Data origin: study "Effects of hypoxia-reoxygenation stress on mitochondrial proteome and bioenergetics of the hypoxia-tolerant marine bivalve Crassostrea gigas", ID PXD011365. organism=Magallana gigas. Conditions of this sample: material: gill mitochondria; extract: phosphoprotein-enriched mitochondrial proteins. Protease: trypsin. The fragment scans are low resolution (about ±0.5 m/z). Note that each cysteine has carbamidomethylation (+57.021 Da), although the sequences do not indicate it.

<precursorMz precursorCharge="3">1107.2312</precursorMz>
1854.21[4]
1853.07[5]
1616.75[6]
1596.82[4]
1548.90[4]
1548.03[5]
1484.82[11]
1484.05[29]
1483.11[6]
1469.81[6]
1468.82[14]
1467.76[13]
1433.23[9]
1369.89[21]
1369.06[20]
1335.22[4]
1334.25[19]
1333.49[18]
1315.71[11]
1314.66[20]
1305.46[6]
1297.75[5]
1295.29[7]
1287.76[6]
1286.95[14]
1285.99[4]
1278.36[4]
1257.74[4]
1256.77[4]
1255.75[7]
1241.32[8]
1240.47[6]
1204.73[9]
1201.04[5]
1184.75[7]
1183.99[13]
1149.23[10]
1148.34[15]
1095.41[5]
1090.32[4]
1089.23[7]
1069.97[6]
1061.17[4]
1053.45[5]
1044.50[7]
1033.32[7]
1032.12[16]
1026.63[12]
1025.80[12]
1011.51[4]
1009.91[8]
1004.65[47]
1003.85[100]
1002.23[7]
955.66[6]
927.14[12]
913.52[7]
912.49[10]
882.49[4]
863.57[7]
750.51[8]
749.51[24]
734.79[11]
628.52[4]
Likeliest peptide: LLQTQAGELASSDPPSKEPDFPVYPGFSTLK (high)
Modified residues: none | Calculated mass: 3318.6660 Da | Error: +1.7 ppm | Order not shown by the fragments: Q3-Q5, G7-L9, P14-K17, P19-D20, F21-P22, P25-K31
Ion assignments: y7 (749.51); y8 (912.49); y9 (1011.51); y11 (1255.75); y11^2+ (628.52); y13 (1467.76); y14 (1596.82); y18^2+ (1003.85); y19^2+ (1061.17); y21^2+ (1148.34); y22^2+ (1183.99); y25^2+ (1333.49); y26^2+ (1369.06); y29^3+ (1032.12); b13 (1314.66); b18 (1853.07); b18^2+ (927.14); b23^2+ (1204.73); y7 iso1 (750.51); y8 iso1 (913.52); y11 iso1 (1256.77); b13 iso1 (1315.71); y13 iso1 (1468.82); b18 iso1 (1854.21)